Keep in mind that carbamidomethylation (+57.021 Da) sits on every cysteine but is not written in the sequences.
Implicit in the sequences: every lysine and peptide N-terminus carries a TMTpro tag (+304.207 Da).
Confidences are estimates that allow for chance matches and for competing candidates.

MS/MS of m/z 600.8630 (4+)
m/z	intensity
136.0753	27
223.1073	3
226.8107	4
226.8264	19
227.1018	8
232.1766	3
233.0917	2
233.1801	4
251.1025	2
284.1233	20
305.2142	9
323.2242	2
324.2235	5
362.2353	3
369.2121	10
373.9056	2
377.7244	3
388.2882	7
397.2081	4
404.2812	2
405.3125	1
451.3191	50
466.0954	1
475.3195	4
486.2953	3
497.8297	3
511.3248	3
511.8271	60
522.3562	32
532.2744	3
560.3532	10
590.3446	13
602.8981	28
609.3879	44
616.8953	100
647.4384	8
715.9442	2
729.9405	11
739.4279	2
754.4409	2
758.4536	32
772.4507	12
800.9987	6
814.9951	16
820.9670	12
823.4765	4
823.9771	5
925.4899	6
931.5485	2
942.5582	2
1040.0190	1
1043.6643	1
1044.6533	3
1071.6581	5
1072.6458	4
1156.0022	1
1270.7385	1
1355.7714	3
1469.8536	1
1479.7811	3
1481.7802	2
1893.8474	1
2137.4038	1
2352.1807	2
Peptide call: GIDKPIPEGLYSAK - 0.99
Formula: C92[13C]21H185N19[15N]6O30
Calculated monoisotopic mass: 2399.4246 Da
Precursor error: -0.7 ppm
Explained intensity: 72%
Bonds covered: 12 of 13
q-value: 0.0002
Fragment assignments:
mz,ion
451.3191,y1 +K
522.3562,y2 +A
609.3879,y3 +S
772.4507,y4 +Y
942.5582,y6 +GL
362.2353,b1 +G
475.3195,b2 +I
590.3446,b3 +D
511.8271,b4^2 +K
560.3532,b5^2 +P
616.8953,b6^2 +I
729.9405,b8^2 +PE
758.4536,b9^2 +G
814.9951,b10^2 +L
754.4409,y4-H2O
377.7244,y4-H2O^2
223.1073,YS-CO internal
227.1018,PE internal
233.0917,YS-H2O internal
251.1025,YS internal
284.1233,PEG internal
397.2081,IPEG internal
136.0753,immonium Y
305.2142,whole tag

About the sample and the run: Enzyme: trypsin. Measured on Orbitrap Fusion Lumos.